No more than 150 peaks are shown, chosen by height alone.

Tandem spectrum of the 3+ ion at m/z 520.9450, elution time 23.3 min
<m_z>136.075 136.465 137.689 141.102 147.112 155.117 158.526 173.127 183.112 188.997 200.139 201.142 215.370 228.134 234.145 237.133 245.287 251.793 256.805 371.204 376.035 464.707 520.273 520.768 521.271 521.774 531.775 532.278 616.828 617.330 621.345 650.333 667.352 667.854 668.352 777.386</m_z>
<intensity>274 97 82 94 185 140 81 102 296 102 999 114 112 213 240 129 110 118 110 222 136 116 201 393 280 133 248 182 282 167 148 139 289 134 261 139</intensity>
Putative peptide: NLTGLNAQQHIHSK
Estimated confidence: 0.99
Mods: none
Formula: C66H109N23O21
Monoisotopic mass: 1559.8168 Da
Explained intensity: 48%
Source protein: Transcriptional regulator, AraC family (Fjoh_1308, A5FKC7)
Position in protein: 242-255
Precursor neutral mass: 1559.813 Da
Ions assigned:
- y1, 147.112
- y2, 234.145
- y3, 371.204
- y5, 621.345
- y9++, 531.775
- y11++, 616.828
- y12++, 667.352
- b2, 228.134
- a2, 200.139
- a2 13C, 201.142
- y9++ 13C, 532.278
- y11++ 13C, 617.330
- y12++ 13C, 667.854

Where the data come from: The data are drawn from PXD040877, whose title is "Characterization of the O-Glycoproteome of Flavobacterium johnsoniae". The sample originates from Flavobacterium johnsoniae UW101. The digestion used trypsin. What were the spectra measured on? Orbitrap Fusion Lumos.